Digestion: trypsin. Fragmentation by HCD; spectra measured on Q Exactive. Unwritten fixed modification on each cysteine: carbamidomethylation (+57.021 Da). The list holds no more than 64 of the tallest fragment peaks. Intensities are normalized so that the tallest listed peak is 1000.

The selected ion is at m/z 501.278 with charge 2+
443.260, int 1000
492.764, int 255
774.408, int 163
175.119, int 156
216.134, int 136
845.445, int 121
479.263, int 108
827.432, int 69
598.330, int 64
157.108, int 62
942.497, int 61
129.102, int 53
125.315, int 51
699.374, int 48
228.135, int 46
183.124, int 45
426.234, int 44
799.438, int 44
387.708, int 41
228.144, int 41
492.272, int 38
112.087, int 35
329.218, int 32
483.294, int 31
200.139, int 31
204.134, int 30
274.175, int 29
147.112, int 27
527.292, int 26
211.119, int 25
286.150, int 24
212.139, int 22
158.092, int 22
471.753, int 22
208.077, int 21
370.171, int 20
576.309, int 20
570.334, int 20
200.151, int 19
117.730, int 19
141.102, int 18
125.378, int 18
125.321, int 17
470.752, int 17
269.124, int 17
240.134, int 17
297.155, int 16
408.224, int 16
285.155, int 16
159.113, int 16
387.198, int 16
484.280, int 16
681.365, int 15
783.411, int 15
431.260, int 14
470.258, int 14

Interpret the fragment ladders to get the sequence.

For precursor m/z 501.278 and charge 2+: neutral mass 1000.541 Da.

Here is the y series, read from the C-terminus and starting from water plus a proton (19.018):
y1 175.119: +156.101 = R
y? 576.309: +401.190 = an open gap
y? 774.408: +198.099 = a gap (could be P + T, in either order)
y? 845.445: +71.037 = A
Subtracting the last y ion from MH+: 156.10 = R

The b series is read from the N-terminus and starts from a proton (1.007):
b2 228.144: +227.137 = a gap (could be A + R, or L/I + N, or Q + V, in either order)
b? 527.292: +299.148 = a gap (could be L/I + W, in either order)
b? 598.330: +71.038 = A
b? 699.374: +101.044 = T
b? 827.432: +128.058 = Q
Delta mass, final b ion to full peptide (MH+ minus water): 156.11 = R

Joining the ladders at b 527.292 and y 576.309: 101.04 = T

These singly charged ions give only part of the sequence: RA[198.099 Da]TATQR.

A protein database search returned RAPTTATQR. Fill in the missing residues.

- PT: calculated 198.100, observed 198.099
The peptide's calculated mass is 1000.541 Da.

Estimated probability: 99%
Fragment ions: precursor-NH3^2 = 492.764, y7 = 774.408, y1 = 175.119, y8 = 845.445, b8 = 827.432, b6 = 598.330, y1-H2O = 157.108, b7 = 699.374, a8 = 799.438, y7^2 = 387.708, b2 = 228.144, precursor-H2O^2 = 492.272, imm(R-NH3) = 112.087, b5 = 527.292, b2-NH3 = 211.119, y2-NH3 = 286.150, y1-NH3 = 158.092, y5 = 576.309, a6 = 570.334, a2 = 200.151, y3-NH3 = 387.198, b7-H2O = 681.365